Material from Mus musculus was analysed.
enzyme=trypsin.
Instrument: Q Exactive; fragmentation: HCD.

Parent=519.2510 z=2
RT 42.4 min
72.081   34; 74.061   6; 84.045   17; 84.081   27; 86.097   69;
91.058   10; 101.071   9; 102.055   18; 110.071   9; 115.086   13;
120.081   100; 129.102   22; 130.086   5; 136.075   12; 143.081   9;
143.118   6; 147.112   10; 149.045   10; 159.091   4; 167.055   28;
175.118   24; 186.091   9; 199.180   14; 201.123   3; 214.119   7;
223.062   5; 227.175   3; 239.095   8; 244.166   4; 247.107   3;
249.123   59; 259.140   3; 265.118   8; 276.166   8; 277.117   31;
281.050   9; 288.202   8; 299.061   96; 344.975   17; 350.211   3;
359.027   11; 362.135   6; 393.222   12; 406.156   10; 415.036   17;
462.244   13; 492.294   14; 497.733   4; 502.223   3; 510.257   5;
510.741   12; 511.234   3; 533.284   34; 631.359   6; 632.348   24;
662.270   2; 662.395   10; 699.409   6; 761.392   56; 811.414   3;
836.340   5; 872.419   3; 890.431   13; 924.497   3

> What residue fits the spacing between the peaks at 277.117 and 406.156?
Subtraction gives 129.039, which matches the residue mass of glutamate (E) (129.043).

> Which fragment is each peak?
imm(V)	72.081
imm(T)	74.061
imm(E-H2O)	84.045
imm(E)	102.055
imm(F)	120.081
imm(W)	159.091
y(1)	175.118
a(2)	249.123
y(2)-NH3	259.140
y(2)	276.166
b(2)	277.117
b(3)	406.156
y(3)	462.244
precursor-NH3 2+	510.741
y(4)	533.284
y(5)	632.348
y(6)	761.392
y(7)-H2O	872.419
y(7)	890.431

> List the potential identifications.
FEEVAWTR
Probability correct: 90%
Competing matches: none close

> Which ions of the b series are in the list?
b2 and b3.

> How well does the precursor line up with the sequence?
Since the calculated m/z is 519.2562, the error works out to -10.0 ppm.